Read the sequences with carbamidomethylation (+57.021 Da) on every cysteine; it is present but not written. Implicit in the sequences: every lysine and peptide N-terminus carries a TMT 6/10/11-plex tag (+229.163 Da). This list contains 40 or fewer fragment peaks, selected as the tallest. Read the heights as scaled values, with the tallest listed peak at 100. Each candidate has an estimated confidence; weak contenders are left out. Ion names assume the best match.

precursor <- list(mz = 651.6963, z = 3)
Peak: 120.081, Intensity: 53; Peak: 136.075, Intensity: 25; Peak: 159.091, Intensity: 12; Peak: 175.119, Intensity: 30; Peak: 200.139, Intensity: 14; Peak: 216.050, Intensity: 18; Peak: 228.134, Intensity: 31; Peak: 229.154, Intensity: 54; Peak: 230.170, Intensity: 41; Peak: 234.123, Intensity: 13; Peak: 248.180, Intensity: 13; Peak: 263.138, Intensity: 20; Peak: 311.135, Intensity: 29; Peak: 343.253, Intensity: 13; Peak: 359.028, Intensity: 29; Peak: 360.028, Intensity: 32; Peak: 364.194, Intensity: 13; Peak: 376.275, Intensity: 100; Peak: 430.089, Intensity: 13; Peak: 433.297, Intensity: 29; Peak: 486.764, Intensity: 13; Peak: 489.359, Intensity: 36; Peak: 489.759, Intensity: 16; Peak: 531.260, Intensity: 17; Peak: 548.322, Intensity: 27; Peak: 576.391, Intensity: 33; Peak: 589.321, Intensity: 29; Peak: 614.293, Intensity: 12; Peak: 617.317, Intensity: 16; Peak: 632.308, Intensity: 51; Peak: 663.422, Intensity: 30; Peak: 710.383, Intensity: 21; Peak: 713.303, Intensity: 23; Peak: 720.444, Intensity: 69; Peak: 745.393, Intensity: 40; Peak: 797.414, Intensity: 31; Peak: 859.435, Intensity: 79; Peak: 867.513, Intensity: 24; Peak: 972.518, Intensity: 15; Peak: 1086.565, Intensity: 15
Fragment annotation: y1+ (376.275) | y2+ (489.359) | y3+ (576.391) | y4+ (663.422) | y5+ (720.444) | y6+ (867.513) | b3+ (531.260) | b4+ (632.308) | b5+ (745.393) | b6+ (859.435) | b7+ (972.518) | b8+ (1086.565) | b4-H2O+ (614.293) | internal IN-CO (200.139) | internal IN (228.134) | imm F (120.081) | whole tag (230.170)
ID: DGETININFGSSLK, probability 99%
Precursor error: +2.6 ppm | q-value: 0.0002

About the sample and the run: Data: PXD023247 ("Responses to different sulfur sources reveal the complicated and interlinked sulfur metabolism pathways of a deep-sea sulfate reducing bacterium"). Organism of origin: Oceanidesulfovibrio marinus. Experimental condition: run type: fraction series; strain: CS1; material: cells. The protein sample was treated with trypsin for digestion. Mass spectrometer: Q Exactive Plus. Fragmentation method: HCD.